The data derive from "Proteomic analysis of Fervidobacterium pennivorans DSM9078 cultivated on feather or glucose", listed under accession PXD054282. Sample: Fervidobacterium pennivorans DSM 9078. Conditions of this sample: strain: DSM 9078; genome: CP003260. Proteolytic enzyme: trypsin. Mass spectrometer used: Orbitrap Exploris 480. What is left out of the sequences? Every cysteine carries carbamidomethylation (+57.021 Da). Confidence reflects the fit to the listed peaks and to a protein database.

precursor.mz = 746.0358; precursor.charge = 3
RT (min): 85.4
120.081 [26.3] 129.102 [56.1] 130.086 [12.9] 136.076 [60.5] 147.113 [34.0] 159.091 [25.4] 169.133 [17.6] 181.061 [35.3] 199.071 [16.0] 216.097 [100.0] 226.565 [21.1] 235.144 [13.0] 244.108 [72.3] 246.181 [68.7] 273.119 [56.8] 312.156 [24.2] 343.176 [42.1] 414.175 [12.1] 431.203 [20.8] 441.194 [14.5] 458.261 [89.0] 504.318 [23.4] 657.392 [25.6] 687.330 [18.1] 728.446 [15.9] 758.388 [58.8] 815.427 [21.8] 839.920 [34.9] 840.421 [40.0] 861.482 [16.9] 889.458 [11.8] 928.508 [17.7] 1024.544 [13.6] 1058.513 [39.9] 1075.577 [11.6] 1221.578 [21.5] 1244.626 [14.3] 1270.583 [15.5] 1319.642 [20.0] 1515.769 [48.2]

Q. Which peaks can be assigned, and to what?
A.
120.081  Imm-F
129.102  y1-H2O
130.086  y1-NH3
136.076  Imm-Y
147.113  y1
159.091  Imm-W
199.071  b2-NH3
216.097  b2
244.108  internal GW
246.181  y2
273.119  b3
312.156  internal PVD
343.176  internal GWV
458.261  y4
687.330  y6
758.388  y13++
815.427  y7
839.920  y14++
840.421  y14++ M+1
889.458  y15++
928.508  y8
1075.577  y9
1319.642  y11
1515.769  y13

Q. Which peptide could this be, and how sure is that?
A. SQGWVYPVDEFLKNDPDVK
Chance of being right: 99%

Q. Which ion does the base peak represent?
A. Identity of m/z 216.097: b2 - the first 2 residues (SQ), charge 1+.

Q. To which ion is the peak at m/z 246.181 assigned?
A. Ion: y2. m/z: 246.181. Corresponds to the last 2 residues (VK), charge 1+.

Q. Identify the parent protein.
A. ABC-type sugar transport system, periplasmic component (Ferpe_0452, H9UAP9), residues 91 to 109.

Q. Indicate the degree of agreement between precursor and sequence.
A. Calc. m/z 746.0355, error +0.3 ppm.